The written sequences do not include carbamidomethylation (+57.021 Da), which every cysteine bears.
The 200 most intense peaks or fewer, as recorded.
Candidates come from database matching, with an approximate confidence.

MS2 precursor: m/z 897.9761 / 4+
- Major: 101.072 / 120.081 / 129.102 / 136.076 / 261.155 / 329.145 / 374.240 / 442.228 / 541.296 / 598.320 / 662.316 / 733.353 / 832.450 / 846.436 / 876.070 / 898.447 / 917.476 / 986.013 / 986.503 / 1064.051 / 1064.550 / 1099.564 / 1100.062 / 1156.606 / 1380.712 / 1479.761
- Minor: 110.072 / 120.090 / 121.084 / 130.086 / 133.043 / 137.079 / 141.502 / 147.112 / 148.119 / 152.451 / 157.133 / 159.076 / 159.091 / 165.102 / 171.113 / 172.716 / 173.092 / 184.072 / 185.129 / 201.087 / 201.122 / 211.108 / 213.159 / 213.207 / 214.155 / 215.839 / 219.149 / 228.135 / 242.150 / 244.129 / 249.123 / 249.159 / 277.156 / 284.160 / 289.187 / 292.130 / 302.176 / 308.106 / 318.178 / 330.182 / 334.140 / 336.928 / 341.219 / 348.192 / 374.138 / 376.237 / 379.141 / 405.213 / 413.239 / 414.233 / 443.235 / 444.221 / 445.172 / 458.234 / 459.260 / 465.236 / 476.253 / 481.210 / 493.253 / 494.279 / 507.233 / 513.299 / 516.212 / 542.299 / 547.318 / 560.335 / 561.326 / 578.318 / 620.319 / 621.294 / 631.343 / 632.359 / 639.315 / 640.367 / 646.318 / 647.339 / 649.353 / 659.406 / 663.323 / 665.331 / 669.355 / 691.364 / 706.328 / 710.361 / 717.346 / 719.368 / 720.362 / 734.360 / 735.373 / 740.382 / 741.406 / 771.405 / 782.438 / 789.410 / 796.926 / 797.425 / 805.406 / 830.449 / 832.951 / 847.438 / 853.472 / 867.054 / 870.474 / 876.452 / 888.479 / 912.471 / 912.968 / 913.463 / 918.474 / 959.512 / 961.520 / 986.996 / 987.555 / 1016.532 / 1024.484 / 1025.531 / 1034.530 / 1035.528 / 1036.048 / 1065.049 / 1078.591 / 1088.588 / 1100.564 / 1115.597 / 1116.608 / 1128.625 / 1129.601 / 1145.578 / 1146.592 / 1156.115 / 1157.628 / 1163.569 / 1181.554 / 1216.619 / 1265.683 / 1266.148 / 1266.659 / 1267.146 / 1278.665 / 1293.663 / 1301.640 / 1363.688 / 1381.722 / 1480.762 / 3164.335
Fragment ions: 147.112 [y1], 261.155 [y2], 374.240 [y3], 560.335 [y5], 659.406 [y6], 1156.606 [y11], 1293.663 [y12], 647.339 [y12^2+], 1380.712 [y13], 1479.761 [y14], 740.382 [y14^2+], 796.926 [y15^2+], 832.450 [y16^2+], 912.471 [y17^2+], 986.013 [y18^2+], 1035.528 [y19^2+], 1064.051 [y20^2+], 1099.564 [y21^2+], 1156.115 [y22^2+], 1266.148 [y24^2+], 1301.640 [y25^2+], 201.087 [b2], 329.145 [b3], 442.228 [b4], 541.296 [b5], 640.367 [b6], 741.406 [b7], 888.479 [b8], 987.555 [b9], 1115.597 [b11], 1278.665 [b12], 1265.683 [b24^2+], 129.102 [y1-18], 130.086 [y1-17], 244.129 [y2-17], 1363.688 [y13-17], 870.474 [b8-18], 173.092 [a2], 414.233 [a4], 513.299 [a5], 157.133 [int. IA-28], 171.113 [int. VA], 185.129 [int. IA], 201.122 [int. VT], 213.159 [int. LV], 214.155 [int. QL-28], 228.135 [int. LN], 242.150 [int. QL], 249.123 [int. TF], 249.159 [int. YI-28], 277.156 [int. YI], 292.130 [int. AGY], 308.106 [int. FC], 318.178 [int. FVA], 330.182 [int. VTF-18], 341.219 [int. QLV], 348.192 [int. VTF], 379.141 [int. FCA], 405.213 [int. AGYI], 101.072 [immonium Q], 110.072 [immonium H], 120.081 [immonium F], 133.043 [immonium C(cam)], 136.076 [immonium Y], 121.084 [immonium F M+1], 137.079 [immonium Y M+1], 443.235 [b4 M+1], 542.299 [b5 M+1], 797.425 [y15^2+ M+1], 832.951 [y16^2+ M+1], 912.968 [y17^2+ M+1], 913.463 [y17^2+ M+2], 1064.550 [y20^2+ M+1], 1065.049 [y20^2+ M+2], 1100.062 [y21^2+ M+1], 1100.564 [y21^2+ M+2], 1116.608 [b11 M+1], 1266.659 [y24^2+ M+1], 1381.722 [y13 M+1], 1480.762 [y14 M+1]
Rank 1: AEQLVVTFVAGYIAGVFCAIVSHPADS[Formyl]VVSVLNK
Reliability: 0.60
Alternative assignments: AEQLVVTFVAGYIAGVFCAIVS[Formyl]HPADSVVSVLNK, probability 0.20
The site of the modification is ambiguous.
Source protein: Solute carrier family 25 member 3 (Slc25a3, Q8VEM8)
Protein positions: 255-288
Organism: Mus musculus

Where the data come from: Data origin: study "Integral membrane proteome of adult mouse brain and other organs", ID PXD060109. This sample is of Mus musculus origin. The sample: genotype: wild type; material: heart; extract: integral membrane fraction (carbonate-extracted); time: adult. Cleavage enzyme: trypsin.